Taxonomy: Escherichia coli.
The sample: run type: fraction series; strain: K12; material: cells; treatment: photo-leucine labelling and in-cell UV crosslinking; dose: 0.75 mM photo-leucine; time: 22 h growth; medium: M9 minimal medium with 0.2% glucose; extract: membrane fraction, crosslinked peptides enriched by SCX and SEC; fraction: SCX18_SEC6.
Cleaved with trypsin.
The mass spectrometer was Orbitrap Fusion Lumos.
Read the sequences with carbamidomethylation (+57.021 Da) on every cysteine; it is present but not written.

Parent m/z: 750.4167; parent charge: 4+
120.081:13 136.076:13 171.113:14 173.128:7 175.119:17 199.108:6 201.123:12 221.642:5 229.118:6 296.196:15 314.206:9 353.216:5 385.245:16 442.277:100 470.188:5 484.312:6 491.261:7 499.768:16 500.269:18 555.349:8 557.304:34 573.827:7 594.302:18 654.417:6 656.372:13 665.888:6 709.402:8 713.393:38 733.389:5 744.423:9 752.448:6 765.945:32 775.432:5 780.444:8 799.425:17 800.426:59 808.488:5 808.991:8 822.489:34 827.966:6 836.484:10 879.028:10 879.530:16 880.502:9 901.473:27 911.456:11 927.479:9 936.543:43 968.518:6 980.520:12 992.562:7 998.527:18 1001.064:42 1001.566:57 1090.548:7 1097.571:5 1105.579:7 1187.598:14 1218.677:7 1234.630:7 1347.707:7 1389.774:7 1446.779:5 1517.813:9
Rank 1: LSLAVAVIHRPEMLILDEPTSGVDPVAR - 99%
Modifications: none; Elemental formula: C133H224N36O40S; Precursor error: +1.9 ppm; Bonds covered: 19 of 27; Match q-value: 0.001; Protein: Ribosome-associated ATPase (rbbA, P37624); Protein's organism: Escherichia coli; Precursor neutral mass: 2997.638 Da; Order not shown by the fragments: L1-S2, I8-M13, P25-A27
Explained peaks:
171.113 int AV
173.128 a2
175.119 y1
199.108 int PT
201.123 b2
221.642 y4^2+
229.118 int LD
296.196 b3-H2O
314.206 b3
385.245 b4
442.277 y4
484.312 b5
499.768 y10^2+
500.269 y10^2+ isotope
555.349 b6
557.304 y5
654.417 b7
656.372 y6
709.402 b13^2+
713.393 y7
765.945 b14^2+
800.426 y8
822.489 b15^2+
879.028 b16^2+
879.530 b16^2+ isotope
901.473 y9
936.543 b17^2+
980.520 y10-H2O
998.527 y10
1001.064 b18^2+
1001.566 b18^2+ isotope